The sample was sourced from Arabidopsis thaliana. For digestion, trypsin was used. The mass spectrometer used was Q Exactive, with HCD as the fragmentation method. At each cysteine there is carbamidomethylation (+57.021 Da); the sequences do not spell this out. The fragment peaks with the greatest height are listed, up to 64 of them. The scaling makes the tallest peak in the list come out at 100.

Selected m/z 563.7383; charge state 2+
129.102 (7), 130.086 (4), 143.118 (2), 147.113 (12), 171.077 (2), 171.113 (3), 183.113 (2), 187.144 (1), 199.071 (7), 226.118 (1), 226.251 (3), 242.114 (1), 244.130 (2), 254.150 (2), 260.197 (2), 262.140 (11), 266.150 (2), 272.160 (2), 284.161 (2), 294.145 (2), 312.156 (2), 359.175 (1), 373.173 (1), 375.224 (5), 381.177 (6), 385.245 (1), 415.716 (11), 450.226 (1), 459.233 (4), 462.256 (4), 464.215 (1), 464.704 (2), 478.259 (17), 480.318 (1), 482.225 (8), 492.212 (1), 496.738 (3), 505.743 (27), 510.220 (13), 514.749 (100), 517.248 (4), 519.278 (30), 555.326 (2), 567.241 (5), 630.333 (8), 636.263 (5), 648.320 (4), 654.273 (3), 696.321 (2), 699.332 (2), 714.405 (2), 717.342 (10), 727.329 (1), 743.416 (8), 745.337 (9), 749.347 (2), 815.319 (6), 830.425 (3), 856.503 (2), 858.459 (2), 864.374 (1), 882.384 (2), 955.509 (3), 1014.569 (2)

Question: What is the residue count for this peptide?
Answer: 10 residues in total.

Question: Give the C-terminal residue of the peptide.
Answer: Lysine (K).

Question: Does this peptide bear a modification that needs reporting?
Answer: Yes. Modification list: cyclisation to pyroglutamate on the N-terminus and phosphorylation on S4.

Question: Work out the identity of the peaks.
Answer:
* 147.113 = y1
* 262.140 = y2
* 375.224 = y3
* 462.256 = y4
* 519.278 = y5
* 648.320 = y6
* 815.319 = y7
* 464.704 = y8^2
* 199.071 = b2
* 312.156 = b3
* 129.102 = y1-H2O
* 130.086 = y1-NH3
* 244.130 = y2-H2O
* 717.342 = y7-H3PO4
* 359.175 = y7-H3PO4^2
* 830.425 = y8-H3PO4
* 415.716 = y8-H3PO4^2
* 459.233 = y9-H3PO4^2
* 294.145 = b3-H2O
* 381.177 = b4-H3PO4
* 510.220 = b5-H3PO4
* 567.241 = b6-H3PO4
* 654.273 = b7-H3PO4
* 882.384 = b9-H3PO4
* 171.077 = a2
* 284.161 = a3
* 514.749 = precursor-H3PO4^2
* 373.173 = int(GSLD)

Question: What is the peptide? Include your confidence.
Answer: (-17.03)-QSLS(+79.97)EGSLDK (near certain, 99%)
Likely interfering peptide: LGTLLINNNR [z=2] - b2 171.113, b3 272.160, b4 385.245, y4 517.248, y5 630.333, y6 743.416, y7 856.503, y9 1014.569